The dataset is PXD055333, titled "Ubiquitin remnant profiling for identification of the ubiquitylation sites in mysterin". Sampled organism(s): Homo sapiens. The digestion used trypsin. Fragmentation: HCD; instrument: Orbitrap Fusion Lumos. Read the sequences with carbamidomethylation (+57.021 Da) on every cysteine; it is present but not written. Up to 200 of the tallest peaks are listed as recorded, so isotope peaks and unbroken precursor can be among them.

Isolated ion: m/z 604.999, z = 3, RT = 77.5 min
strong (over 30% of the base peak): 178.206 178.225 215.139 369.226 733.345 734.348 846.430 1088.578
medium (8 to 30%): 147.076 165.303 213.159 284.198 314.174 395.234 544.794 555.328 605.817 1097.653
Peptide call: ELAVLAQK[GG]IGFCPPR
Estimated confidence: probable
Mods: a diglycine remnant of ubiquitin on K8
Chemical formula: C81H133N23O22S
Monoisotopic mass: 1811.9716 Da
Share of listed intensity explained: 66%
Bond coverage: 5 of 14
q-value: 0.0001
Protein's organism: Homo sapiens
Measured neutral mass: 1811.975 Da
Stretches of unproven order: E1-A3, V4-Q7, G10-C12, P13-R15
Ion assignments: 733.345 is y(6), 846.430 is y(7), 215.139 is a(2), 369.226 is y(3), 734.348 is y(6) isotope, 1088.578 is y(8), 544.794 is y(8)^2+, 395.234 is b(4)-18, 555.328 is int(LAQK[GG]), 213.159 is int(VL), 314.174 is b(3), 284.198 is int(LAV)